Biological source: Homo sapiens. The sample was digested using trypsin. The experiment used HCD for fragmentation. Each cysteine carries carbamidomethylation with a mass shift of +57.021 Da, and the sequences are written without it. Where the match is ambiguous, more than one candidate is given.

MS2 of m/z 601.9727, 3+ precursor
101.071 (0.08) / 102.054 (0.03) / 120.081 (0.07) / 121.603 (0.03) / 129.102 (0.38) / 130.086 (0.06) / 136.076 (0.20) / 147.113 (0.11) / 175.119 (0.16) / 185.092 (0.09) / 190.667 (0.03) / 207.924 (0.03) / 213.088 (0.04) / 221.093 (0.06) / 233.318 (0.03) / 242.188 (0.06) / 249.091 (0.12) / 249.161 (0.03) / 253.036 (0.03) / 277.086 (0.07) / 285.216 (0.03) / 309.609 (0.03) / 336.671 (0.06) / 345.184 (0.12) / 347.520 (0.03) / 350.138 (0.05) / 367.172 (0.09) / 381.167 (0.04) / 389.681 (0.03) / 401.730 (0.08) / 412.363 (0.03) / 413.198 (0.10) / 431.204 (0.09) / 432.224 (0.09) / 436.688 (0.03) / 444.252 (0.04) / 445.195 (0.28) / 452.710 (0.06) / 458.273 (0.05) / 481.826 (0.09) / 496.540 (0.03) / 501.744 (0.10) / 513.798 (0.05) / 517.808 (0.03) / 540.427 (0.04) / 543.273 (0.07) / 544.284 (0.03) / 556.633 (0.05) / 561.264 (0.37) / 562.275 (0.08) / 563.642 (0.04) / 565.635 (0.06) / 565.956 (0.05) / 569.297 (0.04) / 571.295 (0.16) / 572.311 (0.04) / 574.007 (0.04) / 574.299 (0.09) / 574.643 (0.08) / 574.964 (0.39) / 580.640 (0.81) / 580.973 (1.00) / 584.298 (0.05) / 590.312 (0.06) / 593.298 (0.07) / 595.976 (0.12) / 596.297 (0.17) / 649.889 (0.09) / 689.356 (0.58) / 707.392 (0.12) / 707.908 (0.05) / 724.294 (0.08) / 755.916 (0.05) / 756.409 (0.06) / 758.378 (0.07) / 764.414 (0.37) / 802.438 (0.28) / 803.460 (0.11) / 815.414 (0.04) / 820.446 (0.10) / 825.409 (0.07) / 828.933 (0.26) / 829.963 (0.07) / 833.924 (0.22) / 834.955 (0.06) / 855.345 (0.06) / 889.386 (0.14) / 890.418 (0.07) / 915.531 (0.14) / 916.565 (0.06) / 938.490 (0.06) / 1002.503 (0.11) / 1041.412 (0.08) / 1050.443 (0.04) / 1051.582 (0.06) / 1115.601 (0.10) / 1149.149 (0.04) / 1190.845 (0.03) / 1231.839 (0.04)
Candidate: M(ox)ENDRVQLLKEQER (confident)
PTMs: oxidation on M1 | Monoisotopic mass: 1802.8945 Da | Precursor error: +1.0 ppm | Protein match: Guanylate-binding protein 1 (GBP1, P32455) | Position in protein: 535-548 | Protein's organism: Homo sapiens | Order taken from the database: R5-V6, Q12-E13
Ions assigned: 580.973 (p-CH4SO+++ 13C) | 580.640 (p-CH4SO+++) | 689.356 (y5) | 764.414 (y12++) | 561.264 (y4) | 802.438 (y6) | 445.195 (b7++) | 828.933 (y13++) | 596.297 (p-NH3+++) | 175.119 (y1) | 915.531 (y7) | 889.386 (b7) | 345.184 (y5++) | 249.091 (a2) | 707.392 (y11++) | 595.976 (p-H2O+++) | 501.744 (b8++) | 432.224 (y3) | 649.889 (y10++) | 101.071 (imm(Q)) | 401.730 (y6++) | 277.086 (b2) | 336.671 (y5-NH3++) | 755.916 (y12-NH3++) | 458.273 (y7++) | 381.167 (b6++) | 213.088 (b2-CH4SO) | 815.414 (b13++) | 102.054 (imm(E)) | 436.688 (b7-NH3++)